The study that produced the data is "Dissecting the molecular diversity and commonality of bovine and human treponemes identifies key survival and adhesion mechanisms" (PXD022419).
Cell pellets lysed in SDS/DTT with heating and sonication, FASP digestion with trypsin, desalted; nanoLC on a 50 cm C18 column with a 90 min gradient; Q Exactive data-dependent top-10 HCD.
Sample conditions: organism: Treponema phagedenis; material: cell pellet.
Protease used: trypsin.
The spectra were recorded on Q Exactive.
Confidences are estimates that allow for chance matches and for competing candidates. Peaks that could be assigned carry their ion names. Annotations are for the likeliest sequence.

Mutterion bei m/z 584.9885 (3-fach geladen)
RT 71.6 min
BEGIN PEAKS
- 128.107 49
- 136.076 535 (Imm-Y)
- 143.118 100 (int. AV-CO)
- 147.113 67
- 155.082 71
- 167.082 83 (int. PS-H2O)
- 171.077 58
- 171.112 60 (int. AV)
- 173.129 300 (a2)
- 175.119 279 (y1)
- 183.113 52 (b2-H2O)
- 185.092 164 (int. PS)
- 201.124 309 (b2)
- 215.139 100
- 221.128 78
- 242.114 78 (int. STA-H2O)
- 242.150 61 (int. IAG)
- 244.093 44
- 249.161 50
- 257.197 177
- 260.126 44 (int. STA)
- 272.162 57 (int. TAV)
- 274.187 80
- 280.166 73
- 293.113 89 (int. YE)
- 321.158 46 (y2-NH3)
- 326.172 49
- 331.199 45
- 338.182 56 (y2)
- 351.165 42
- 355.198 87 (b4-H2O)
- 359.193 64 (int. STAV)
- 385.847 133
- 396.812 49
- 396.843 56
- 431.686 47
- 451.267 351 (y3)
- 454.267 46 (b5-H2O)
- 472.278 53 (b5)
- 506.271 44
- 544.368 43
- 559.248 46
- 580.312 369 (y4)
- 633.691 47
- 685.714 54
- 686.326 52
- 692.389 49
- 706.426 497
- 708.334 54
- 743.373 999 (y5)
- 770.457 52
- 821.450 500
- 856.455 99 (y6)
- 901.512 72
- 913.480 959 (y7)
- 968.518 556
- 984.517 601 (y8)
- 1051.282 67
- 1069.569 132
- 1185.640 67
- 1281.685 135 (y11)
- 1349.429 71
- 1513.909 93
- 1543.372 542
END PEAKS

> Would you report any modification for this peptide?
None to report.

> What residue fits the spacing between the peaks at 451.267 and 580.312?
The spacing of 129.045 matches glutamate (E), whose residue mass is 129.043.

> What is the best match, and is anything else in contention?
ISTAVPSIAGLYELYR
Match probability: 0.99

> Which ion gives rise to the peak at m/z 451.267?
m/z 451.267 is labelled y3, which refers to the last 3 residues (LYR), charge 1+.